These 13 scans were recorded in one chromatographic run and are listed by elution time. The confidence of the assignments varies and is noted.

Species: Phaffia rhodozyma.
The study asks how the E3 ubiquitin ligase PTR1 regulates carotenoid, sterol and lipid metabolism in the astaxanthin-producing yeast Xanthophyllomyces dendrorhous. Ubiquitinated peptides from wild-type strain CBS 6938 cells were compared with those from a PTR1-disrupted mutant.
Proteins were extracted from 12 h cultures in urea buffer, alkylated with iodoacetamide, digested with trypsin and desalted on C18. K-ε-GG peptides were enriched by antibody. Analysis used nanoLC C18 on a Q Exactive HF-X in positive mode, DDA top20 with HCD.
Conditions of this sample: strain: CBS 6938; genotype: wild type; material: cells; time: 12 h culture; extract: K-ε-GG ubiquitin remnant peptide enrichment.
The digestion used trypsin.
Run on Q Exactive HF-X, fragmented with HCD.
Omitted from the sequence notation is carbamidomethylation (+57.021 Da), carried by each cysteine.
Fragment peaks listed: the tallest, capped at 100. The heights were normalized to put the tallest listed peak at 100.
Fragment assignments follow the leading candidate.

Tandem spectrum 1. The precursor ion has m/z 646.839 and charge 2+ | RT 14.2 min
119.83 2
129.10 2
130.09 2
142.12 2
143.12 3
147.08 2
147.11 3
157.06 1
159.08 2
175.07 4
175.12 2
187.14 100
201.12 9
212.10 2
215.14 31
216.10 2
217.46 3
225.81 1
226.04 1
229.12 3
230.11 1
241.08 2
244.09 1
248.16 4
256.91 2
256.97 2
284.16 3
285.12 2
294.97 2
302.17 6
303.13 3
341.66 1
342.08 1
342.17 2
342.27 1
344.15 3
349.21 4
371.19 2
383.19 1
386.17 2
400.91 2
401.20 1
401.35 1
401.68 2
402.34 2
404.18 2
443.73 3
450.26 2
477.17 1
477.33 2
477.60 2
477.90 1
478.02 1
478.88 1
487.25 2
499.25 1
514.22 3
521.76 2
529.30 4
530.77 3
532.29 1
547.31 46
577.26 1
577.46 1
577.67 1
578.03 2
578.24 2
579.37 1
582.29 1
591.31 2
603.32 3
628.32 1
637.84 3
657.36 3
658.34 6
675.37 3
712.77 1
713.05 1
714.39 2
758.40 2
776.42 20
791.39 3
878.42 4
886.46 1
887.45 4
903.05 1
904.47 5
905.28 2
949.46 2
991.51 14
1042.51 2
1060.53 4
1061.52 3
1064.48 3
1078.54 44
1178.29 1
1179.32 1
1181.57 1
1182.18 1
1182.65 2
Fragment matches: y1+ +K = 147.11, y2+ +T = 248.16, y3+ +T = 349.21, y4+ +T = 450.26, y5+ +P = 547.31, y6+ +Q = 675.37, y7+ +T = 776.42, y8+ +Q = 904.47, y9+ +S = 991.51, y10+ +S = 1078.54, b2+ +TL = 215.14, b3+ +S = 302.17, y1-H2O+ = 129.10, y1-NH3+ = 130.09, y5-H2O+ = 529.30, y6-H2O+ = 657.36, y6-NH3+ = 658.34, y7-H2O+ = 758.40, y8-H2O+ = 886.46, y8-NH3+ = 887.45, y8-H2O++ = 443.73, y9-H2O++ = 487.25, y10-H2O+ = 1060.53, y10-NH3+ = 1061.52, y10-H2O++ = 530.77, b3-H2O+ = 284.16, b4-H2O+ = 371.19, b5-H2O+ = 499.25, a2+ = 187.14, parent-H2O++ = 637.84, int SS-CO = 147.08, int SS-H2O = 157.06, int SS = 175.07, int LS = 201.12, int QT-H2O = 212.10, int SQ = 216.10, int QT = 230.11, int SSQ-H2O = 285.12, int SSQ = 303.13, int PTTT = 401.20, int SSQT = 404.18
Candidate: TLSSQTQPTTTK, 0.99
Modified residues: none; Calculated mass: 1291.6620 Da; Bonds covered: 10 of 11

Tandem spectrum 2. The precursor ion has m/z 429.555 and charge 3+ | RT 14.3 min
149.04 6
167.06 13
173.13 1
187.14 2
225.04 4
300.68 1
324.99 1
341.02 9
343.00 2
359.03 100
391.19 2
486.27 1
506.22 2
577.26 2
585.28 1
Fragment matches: a2+ = 173.13
Candidate: SLSRPDHPYSK, 0.60

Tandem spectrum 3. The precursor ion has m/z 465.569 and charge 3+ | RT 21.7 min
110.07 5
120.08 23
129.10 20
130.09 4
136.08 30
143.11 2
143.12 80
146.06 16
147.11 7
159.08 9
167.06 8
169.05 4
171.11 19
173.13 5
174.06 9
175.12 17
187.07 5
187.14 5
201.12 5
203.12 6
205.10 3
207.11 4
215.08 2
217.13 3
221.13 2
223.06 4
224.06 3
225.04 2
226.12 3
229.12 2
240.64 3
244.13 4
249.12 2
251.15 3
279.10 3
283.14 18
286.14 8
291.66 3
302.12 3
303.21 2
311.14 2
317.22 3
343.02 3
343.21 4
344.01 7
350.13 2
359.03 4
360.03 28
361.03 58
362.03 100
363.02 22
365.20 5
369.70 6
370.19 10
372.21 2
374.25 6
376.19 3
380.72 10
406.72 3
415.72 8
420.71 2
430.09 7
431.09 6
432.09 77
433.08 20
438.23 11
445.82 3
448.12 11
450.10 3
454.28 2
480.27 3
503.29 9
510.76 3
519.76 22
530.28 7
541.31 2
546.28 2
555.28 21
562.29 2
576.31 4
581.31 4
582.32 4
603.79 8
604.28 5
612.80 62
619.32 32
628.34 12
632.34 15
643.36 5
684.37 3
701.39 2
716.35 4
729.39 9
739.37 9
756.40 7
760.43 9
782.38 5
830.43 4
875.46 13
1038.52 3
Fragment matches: y1+ +R = 175.12, y2+ +K = 303.21, y3+ +A = 374.25, y4+ +E = 503.29, y5+ +E = 632.34, y6+ +K = 760.43, y6++ = 380.72, y7+ +D = 875.46, y7++ = 438.23, y8+ +Y = 1038.52, y8++ = 519.76, y9++ +A = 555.28, y10++ +D = 612.80, b2+ +GL = 171.11, b3+ +D = 286.14, y6-NH3++ = 372.21, y8-H2O++ = 510.76, y9-H2O++ = 546.28, y10-H2O++ = 603.79, y10-NH3++ = 604.28, a2+ = 143.12, int DAY = 350.13, immonium Y = 136.08
Candidate: GLDAYDKEEAKR, 0.99
Modified residues: none; Calculated mass: 1393.6838 Da; Bonds covered: 10 of 11; Protein: Phosphoglycerate mutase family (A0A0F7ST92)

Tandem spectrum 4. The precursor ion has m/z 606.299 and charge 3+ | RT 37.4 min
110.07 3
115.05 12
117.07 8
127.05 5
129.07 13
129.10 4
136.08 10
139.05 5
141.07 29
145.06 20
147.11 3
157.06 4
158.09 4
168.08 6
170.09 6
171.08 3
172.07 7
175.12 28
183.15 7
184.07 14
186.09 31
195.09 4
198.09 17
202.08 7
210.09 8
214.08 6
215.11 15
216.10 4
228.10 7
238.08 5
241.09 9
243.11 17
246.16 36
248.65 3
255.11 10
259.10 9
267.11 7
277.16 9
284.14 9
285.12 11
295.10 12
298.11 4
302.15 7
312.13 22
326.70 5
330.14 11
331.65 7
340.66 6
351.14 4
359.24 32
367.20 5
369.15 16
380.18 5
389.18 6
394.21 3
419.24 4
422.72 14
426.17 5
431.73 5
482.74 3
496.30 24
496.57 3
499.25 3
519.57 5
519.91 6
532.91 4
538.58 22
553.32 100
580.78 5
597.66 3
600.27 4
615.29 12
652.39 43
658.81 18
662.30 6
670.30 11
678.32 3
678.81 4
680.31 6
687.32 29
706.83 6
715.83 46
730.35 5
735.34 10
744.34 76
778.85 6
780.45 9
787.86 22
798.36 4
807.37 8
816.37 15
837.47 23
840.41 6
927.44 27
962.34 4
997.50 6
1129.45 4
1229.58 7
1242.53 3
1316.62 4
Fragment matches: y1+ +K = 147.11, y3+ +GY = 367.20, y6+ +SSE = 670.30, y8+ +GI = 840.41, y9+ +S = 927.44, b5+ = 680.31, b5++ = 340.66, b6++ +P = 389.18, y1-H2O+ = 129.10, b5-H2O+ = 662.30, b5-H2O++ = 331.65, b6-H2O++ = 380.18, immonium H = 110.07, immonium Y = 136.08
Candidate: EK(gg)GHNPISGISSEGYK, 0.90
Modified residues: a diglycine remnant of ubiquitin on K2; Calculated mass: 1815.8751 Da; Bonds covered: 7 of 15; Protein: Cytochrome c oxidase, subunit IV/COX5b (A0A0F7SIN0)

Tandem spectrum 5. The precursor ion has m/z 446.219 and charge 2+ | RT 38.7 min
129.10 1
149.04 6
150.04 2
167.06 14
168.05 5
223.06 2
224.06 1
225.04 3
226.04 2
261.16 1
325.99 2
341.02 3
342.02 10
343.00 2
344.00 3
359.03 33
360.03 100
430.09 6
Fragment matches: -
Candidate: SSDLWQR, 0.60

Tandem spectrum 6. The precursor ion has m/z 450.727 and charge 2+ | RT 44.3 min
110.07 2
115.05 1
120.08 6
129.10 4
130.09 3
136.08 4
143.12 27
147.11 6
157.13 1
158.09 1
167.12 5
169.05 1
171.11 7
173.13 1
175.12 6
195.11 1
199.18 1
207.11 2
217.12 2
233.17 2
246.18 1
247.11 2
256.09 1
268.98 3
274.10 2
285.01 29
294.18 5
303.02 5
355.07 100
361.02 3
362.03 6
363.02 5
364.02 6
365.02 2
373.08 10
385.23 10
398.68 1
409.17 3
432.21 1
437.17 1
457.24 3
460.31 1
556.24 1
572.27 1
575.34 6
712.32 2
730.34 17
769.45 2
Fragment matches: y1+ +K = 147.11, y2+ +F = 294.18, y3+ +Y = 457.24, y4+ +D = 572.27, y6+ +GT = 730.34, b2+ +AV = 171.11, y1-H2O+ = 129.10, y1-NH3+ = 130.09, a2+ = 143.12, int GTD-H2O = 256.09, int GTD = 274.10, int GTDY = 437.17, immonium F = 120.08, immonium Y = 136.08
Candidate: AVGTDYFK, 0.99
Modified residues: none; Calculated mass: 899.4389 Da; Bonds covered: 5 of 7; Protein: Peptidyl-prolyl cis-trans isomerase D (A0A0F7SIT2)

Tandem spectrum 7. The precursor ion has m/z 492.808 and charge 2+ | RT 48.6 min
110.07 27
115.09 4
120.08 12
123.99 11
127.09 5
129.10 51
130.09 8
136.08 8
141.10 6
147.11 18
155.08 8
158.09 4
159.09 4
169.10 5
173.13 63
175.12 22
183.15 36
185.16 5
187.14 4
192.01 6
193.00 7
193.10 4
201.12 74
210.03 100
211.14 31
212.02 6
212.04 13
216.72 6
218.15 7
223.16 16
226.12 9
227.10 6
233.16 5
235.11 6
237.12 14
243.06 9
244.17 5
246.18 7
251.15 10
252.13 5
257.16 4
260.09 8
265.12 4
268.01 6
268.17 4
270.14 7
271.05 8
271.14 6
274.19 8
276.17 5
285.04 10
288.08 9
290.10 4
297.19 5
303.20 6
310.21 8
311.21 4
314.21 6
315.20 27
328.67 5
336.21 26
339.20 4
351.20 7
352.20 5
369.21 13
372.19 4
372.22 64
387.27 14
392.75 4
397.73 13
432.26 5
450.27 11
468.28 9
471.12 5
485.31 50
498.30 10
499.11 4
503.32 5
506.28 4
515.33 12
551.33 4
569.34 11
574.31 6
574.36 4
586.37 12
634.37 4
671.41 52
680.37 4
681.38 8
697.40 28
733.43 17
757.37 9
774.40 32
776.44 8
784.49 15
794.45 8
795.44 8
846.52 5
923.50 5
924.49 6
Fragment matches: y1+ +K = 147.11, y3+ +VG = 303.20, y5+ +TV = 503.32, y6+ +A = 574.36, y7+ +P = 671.41, y7++ = 336.21, y8+ +I = 784.49, y8++ = 392.75, b2+ +TV = 201.12, b3+ +I = 314.21, y1-H2O+ = 129.10, y1-NH3+ = 130.09, y5-H2O+ = 485.31, a2+ = 173.13, int PAT-H2O = 252.13, int PAT = 270.14, int VIP = 310.21, int PATV = 369.21, int PATVV = 468.28
Candidate: TVIPATVVGK, 0.98
Modified residues: none; Calculated mass: 983.6015 Da; Bonds covered: 6 of 9; Protein: Cndp dipeptidase (A0A0F7SSB9)

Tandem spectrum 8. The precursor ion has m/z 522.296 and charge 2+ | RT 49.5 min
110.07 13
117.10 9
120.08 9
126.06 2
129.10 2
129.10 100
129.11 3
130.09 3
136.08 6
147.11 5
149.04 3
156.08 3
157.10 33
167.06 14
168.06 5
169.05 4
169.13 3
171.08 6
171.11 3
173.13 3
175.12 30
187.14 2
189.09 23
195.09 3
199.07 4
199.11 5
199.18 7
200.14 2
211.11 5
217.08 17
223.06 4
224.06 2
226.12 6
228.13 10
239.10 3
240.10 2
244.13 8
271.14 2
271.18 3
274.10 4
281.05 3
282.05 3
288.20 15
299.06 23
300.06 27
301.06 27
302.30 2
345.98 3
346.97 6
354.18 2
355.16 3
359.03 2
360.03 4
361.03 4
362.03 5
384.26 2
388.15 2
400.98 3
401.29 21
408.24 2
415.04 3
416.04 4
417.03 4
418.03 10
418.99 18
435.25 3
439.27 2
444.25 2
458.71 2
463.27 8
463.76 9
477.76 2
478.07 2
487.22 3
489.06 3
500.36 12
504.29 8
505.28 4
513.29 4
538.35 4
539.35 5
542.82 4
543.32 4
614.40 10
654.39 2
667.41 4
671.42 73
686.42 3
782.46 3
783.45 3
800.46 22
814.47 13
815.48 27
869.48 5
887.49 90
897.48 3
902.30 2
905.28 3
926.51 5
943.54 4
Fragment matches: y1+ +R = 175.12, y2+ +L = 288.20, y3+ +L = 401.29, y4+ +V = 500.36, y5+ +N = 614.40, y6+ +G = 671.42, y7+ +E = 800.46, y8+ +S = 887.49, y8++ = 444.25, b2+ +GV = 157.10, b3+ +S = 244.13, y2-NH3+ = 271.18, y3-NH3+ = 384.26, y6-NH3+ = 654.39, y7-H2O+ = 782.46, y8-H2O++ = 435.25, b3-H2O+ = 226.12, b4-H2O+ = 355.16, a2+ = 129.10, parent-H2O++ = 513.29, int SE-CO = 189.09, int SE-H2O = 199.07, int SE = 217.08, int GNV = 271.14, int SEG = 274.10, int SEGN = 388.15
Candidate: GVSEGNVLLR, 0.99
Modified residues: none; Calculated mass: 1042.5771 Da; Bonds covered: 8 of 9; Protein: Aldo/keto reductase family proteins (A0A0F7SJ59)

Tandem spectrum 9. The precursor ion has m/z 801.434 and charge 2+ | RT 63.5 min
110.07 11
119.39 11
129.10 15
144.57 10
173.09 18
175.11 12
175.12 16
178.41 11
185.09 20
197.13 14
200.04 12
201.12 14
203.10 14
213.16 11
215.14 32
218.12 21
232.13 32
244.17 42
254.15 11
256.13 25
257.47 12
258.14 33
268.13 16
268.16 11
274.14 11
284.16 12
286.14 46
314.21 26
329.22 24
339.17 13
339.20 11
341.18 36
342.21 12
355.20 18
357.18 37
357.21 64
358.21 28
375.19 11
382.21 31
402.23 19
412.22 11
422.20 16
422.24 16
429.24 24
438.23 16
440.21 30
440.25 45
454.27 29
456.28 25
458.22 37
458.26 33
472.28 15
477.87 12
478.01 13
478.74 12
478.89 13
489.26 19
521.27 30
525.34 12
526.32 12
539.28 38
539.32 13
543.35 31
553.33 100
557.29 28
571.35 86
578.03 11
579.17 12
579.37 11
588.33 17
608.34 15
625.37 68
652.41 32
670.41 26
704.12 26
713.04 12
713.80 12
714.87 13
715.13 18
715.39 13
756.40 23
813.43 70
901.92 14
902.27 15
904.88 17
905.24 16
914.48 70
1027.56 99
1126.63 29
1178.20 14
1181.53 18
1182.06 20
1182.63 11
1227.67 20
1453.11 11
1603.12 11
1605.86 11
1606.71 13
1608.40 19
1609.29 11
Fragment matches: y2+ +PK = 244.17, y3+ +N = 358.21, y4+ +A = 429.24, y6+ +PV = 625.37, y7+ +M = 756.40, y8+ +G = 813.43, y9+ +T = 914.48, y10+ +I = 1027.56, y11+ +V = 1126.63, y12+ +T = 1227.67, b2+ +TT = 203.10, b4+ +TA = 375.19, y1-H2O+ = 129.10, y3-NH3+ = 341.18, y4-NH3+ = 412.22, y6-NH3+ = 608.34, b2-H2O+ = 185.09, b3-H2O+ = 286.14, b4-H2O+ = 357.18, b5-H2O+ = 458.22, b6-H2O+ = 557.29, a2+ = 175.11, int TTA-H2O = 256.13, int PVA = 268.16, int TTA = 274.14, int TVI = 314.21, int PVAN = 382.21
Candidate: TTTATVITGMPVANPK, 0.99
Modified residues: none; Calculated mass: 1600.8494 Da; Bonds covered: 11 of 15; Protein: Autophagy-related protein 11 (A0A0F7SK89)

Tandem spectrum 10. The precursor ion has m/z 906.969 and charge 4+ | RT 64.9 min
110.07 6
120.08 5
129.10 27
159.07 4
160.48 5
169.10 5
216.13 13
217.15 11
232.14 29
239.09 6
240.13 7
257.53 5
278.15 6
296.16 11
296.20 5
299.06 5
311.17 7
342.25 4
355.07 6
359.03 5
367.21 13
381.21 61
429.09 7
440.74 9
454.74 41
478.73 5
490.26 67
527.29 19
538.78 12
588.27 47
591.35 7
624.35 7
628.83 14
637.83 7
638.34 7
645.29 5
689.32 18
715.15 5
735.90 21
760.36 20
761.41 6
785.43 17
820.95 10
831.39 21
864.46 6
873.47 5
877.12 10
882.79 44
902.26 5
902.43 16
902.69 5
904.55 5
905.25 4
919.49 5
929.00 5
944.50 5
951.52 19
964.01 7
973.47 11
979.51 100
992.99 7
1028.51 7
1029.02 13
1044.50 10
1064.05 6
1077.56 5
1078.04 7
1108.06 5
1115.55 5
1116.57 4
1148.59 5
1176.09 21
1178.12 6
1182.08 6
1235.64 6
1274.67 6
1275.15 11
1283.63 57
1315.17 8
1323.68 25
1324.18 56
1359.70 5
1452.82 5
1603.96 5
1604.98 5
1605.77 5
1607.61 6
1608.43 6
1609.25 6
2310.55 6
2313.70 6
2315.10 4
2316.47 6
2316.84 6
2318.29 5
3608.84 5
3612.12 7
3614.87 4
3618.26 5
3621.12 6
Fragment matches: y2+ +GR = 232.14, y6+ = 588.27, y7+ +T = 689.32, y8+ +A = 760.36, y9+ +A = 831.39, y10+ +A = 902.43, y11+ +A = 973.47, y12+ +A = 1044.50, y13+ +A = 1115.55, y15+ +PA = 1283.63, y22++ = 992.99, y23++ +A = 1028.51, y24++ +V = 1078.04, y26++ +PV = 1176.09, y28++ +PT = 1275.15, y29++ +P = 1323.68, y29+++ = 882.79, b5+ = 527.29, b6+ +P = 624.35, b7+ +H = 761.41, b7++ = 381.21, b8++ +F = 454.74, b9+ +A = 979.51, b9++ = 490.26, b10++ +P = 538.78, b12+ +PT = 1274.67, b12++ = 637.83, b14++ +PV = 735.90, b15++ +V = 785.43, b16++ +A = 820.95, b17++ +S = 864.46, b19++ +QA = 964.01, b21++ +EA = 1064.05, y29-NH3++ = 1315.17, b12-H2O++ = 628.83, b18-H2O++ = 919.49, a9+ = 951.52, int AP = 169.10, int SK = 216.13, int PAA = 240.13, int PPT-H2O = 278.15, int PPT = 296.16, int PVV = 296.20, int PAAA = 311.17, int PPTPVV = 591.35, immonium H = 110.07, immonium F = 120.08, b12++ iso1 = 638.34, y23++ iso1 = 1029.02, y29++ iso1 = 1324.18
Candidate: RTPTAPHFAPPTPVVASQAEASKPAAAAAAATPSGDGR, 0.99
Modified residues: none; Calculated mass: 3623.8445 Da; Bonds covered: 23 of 37; Protein: ornithine carbamoyltransferase (A0A0F7SHH6)

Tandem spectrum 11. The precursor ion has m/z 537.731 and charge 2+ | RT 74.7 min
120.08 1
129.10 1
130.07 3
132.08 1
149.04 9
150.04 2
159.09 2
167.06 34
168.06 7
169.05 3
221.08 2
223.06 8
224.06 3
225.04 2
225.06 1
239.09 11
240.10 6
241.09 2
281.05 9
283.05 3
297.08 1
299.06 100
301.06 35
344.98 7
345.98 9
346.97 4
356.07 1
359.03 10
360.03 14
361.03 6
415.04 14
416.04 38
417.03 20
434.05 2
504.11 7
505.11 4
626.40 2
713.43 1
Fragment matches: y1-H2O+ = 129.10, immonium F = 120.08, immonium W = 159.09
Candidate: WWM(ox)CFTK, 0.60

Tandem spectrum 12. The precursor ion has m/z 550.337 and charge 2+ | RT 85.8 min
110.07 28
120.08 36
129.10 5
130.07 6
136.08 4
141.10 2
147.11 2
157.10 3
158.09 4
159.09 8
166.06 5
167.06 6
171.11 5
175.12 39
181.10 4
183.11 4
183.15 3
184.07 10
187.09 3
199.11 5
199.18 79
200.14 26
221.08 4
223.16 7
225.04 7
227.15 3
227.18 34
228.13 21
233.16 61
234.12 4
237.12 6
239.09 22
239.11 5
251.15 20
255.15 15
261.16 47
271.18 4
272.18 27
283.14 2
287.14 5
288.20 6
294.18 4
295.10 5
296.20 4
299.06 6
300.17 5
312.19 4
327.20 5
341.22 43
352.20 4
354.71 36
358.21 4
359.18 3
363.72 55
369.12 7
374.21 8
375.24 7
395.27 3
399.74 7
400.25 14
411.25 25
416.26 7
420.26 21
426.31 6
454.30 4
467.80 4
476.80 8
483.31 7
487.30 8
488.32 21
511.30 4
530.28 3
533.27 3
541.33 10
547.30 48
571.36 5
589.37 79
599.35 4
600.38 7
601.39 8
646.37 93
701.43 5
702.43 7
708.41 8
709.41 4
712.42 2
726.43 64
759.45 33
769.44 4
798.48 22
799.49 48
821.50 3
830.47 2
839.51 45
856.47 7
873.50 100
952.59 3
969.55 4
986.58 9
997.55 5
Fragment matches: y1+ +R = 175.12, y2+ +L = 288.20, y3+ +Q = 416.26, y4+ +M = 547.30, y5+ +V = 646.37, y6+ +I = 759.45, y7+ +N = 873.50, y8+ +L = 986.58, b2+ +LL = 227.18, b3+ +N = 341.22, b4+ +I = 454.30, y1-NH3+ = 158.09, y2-NH3+ = 271.18, y4-NH3+ = 530.28, y7-NH3+ = 856.47, y8-NH3+ = 969.55, a2+ = 199.18, a4+ = 426.31, parent-H2O++ = 541.33, int NIV = 327.20, int VMQ = 359.18
Candidate: LLNIVMQLR, 0.99
Modified residues: none; Calculated mass: 1098.6583 Da; Bonds covered: 8 of 8; Protein: Chromatin remodelling complex atpase chain (A0A0F7SQW8)
Likely co-fragmented peptide: WLPTLLGAAR, charge 2, m/z 549.33; its peaks: b2+ = 300.17, y4+ = 374.21, y5+ = 487.30, y6+ = 600.38, y7+ = 701.43, y8+ = 798.48

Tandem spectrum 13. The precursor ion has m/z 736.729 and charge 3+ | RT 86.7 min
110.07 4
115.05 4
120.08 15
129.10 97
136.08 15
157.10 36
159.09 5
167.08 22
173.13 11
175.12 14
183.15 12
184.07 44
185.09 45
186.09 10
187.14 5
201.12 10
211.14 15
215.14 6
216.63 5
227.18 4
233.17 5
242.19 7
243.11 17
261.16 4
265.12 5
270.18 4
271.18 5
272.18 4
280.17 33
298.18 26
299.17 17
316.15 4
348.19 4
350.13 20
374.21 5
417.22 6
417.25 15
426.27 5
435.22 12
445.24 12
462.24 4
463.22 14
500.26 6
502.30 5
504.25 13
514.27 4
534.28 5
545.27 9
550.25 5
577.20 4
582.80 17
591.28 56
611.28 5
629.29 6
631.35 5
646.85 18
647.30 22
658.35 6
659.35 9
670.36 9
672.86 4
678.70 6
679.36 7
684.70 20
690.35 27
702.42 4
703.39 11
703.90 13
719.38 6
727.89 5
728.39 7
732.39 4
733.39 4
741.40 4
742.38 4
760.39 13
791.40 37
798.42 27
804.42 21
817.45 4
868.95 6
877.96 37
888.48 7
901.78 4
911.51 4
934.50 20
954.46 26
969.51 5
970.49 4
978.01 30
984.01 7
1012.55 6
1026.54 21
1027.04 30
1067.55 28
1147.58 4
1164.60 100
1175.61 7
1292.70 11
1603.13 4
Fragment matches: y1+ +R = 175.12, y3+ +QN = 417.22, y4+ +S = 504.25, y5+ +S = 591.28, y6+ +V = 690.35, y7+ +T = 791.40, y8+ +Y = 954.46, y9+ +L = 1067.55, y9++ = 534.28, y10+ +P = 1164.60, y10++ = 582.80, y11+ +K = 1292.70, y11++ = 646.85, y12++ +I = 703.39, y14++ +SD = 804.42, y15++ +F = 877.96, y16++ +L = 934.50, y17++ +S = 978.01, y18++ +P = 1026.54, y18+++ = 684.70, b2+ +GV = 157.10, y15-H2O++ = 868.95, y17-NH3++ = 969.51, b7-H2O+ = 670.36, a2+ = 129.10, int PS-H2O = 167.08, int SL-CO = 173.13, int PL-CO = 183.15, int PS = 185.09, int SL = 201.12, int PL = 211.14, int LF-CO = 233.17, int IK = 242.19, int QN = 243.11, int LF = 261.16, int YT = 265.12, int PSL-H2O = 280.17, int PSL = 298.18, int SDI = 316.15, int SLF = 348.19, int FSD = 350.13, int PLY = 374.21, int SLFS = 435.22, int PSLF = 445.24, int LFSD = 463.22, int KPLY = 502.30, int PSLFSD = 647.30, immonium F = 120.08, immonium Y = 136.08, y12++ iso1 = 703.90, y18++ iso1 = 1027.04
Candidate: GVPSLFSDIKPLYTVSSQNR, 0.99
Modified residues: none; Calculated mass: 2207.1586 Da; Bonds covered: 16 of 19; Protein: N-terminal acetyltransferase (A0A0F7SQ76)